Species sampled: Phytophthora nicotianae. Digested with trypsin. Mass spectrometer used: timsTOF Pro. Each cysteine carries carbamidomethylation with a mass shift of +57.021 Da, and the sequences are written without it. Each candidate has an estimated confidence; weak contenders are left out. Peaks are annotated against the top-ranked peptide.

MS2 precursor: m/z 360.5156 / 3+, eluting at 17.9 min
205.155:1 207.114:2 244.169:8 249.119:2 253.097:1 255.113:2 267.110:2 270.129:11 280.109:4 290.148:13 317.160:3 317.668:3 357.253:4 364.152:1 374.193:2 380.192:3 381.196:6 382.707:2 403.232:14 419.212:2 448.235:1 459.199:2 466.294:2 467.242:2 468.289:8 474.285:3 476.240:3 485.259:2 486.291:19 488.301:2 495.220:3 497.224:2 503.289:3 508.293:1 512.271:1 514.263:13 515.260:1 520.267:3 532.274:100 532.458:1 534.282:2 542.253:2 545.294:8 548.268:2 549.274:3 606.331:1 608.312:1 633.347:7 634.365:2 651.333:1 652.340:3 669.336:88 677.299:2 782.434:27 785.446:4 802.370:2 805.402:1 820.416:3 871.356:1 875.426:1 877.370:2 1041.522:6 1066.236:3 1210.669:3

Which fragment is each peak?
290.148 (y2 +DR) | 403.232 (y3 +I) | 532.274 (y4 +E) | 669.336 (y5 +H) | 548.268 (b4) | 677.299 (b5 +E) | 514.263 (y4-H2O) | 651.333 (y5-H2O) | 382.707 (y6-H2O 2+) | 476.240 (y7-NH3 2+) | 280.109 (b2-H2O) | 270.129 (a2) | 520.267 (a4) | 267.110 (internal HE) | 380.192 (internal LHE) | 495.220 (internal HEID)

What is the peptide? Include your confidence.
{"[Gln->pyro-Glu]-QWLHEIDR": 0.98}

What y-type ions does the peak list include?
y2, y3, y4 and y5.

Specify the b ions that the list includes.
b4 and b5.